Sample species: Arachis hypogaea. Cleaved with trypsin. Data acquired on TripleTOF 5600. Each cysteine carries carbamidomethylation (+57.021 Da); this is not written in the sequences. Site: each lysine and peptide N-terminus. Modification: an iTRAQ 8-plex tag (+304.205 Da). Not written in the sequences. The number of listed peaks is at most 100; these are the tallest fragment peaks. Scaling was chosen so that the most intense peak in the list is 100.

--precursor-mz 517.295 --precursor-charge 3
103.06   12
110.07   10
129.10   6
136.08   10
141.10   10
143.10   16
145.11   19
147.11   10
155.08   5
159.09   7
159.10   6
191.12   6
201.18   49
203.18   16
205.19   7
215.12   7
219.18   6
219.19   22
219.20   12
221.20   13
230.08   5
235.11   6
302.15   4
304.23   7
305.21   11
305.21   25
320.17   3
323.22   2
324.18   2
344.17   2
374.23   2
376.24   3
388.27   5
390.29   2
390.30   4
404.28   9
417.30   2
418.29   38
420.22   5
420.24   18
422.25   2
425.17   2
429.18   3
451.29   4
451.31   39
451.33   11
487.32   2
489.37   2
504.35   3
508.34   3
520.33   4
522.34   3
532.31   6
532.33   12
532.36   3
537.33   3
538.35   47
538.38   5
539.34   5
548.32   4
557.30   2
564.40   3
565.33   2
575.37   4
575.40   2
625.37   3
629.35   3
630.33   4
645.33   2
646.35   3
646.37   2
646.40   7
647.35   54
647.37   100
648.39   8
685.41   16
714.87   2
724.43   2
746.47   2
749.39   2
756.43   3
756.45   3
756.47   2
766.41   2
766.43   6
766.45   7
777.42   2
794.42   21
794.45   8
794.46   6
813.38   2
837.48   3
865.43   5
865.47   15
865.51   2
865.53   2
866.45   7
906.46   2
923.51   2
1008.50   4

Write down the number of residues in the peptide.
Residues: 8.

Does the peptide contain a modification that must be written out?
None.

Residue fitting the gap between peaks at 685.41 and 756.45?
The peaks are 71.04 apart, matching alanine (A) with residue mass 71.04.

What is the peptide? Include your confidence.
LNDFAFSK [high]

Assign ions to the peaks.
tag ion = 305.21 | a1 = 390.30 | b1 = 418.29 | y1 = 451.31 | a2 = 504.35 | y2-H2O = 520.33 | b2 = 532.33 | y2 = 538.35 | b3-H2O = 629.35 | b3-NH3 = 630.33 | b3 = 647.37 | y3 = 685.41 | y4 = 756.45 | a4 = 766.43 | b4-NH3 = 777.42 | b4 = 794.45 | a5 = 837.48 | b5 = 865.47

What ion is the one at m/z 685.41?
The peak at m/z 685.41 belongs to y3, i.e. the last 3 residues (FSK), charge 1+.

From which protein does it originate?
Glycine cleavage system P protein (Ahy_B06g085827, A0A444YVR3), residues 120 to 127.

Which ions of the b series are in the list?
b1, b2, b3, b4 and b5.